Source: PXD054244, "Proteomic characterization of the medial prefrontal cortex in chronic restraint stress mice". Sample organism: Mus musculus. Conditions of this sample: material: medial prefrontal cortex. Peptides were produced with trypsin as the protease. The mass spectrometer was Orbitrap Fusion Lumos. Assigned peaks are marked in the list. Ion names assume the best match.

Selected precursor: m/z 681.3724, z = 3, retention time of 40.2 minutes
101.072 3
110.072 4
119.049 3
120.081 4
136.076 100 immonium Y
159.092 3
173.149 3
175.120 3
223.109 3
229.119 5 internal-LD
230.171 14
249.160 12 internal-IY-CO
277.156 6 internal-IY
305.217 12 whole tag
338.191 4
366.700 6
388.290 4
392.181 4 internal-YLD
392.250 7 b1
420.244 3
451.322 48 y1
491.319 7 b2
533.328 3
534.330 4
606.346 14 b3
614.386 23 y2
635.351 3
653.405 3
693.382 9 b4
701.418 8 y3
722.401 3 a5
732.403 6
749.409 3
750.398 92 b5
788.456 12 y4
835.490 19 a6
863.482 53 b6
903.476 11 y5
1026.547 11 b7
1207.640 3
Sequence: [+304.2071]-SVDSGIYLDSSYK[+304.2071]
Certainty: secure, 99%
Competing matches: none in contention
Mods: a TMTpro tag on the N-terminus and a TMTpro tag on K13; Formula: C79[13C]14H146N16[15N]4O30; Error: +4.3 ppm; Bonds covered: 12 of 12; Species: Mus musculus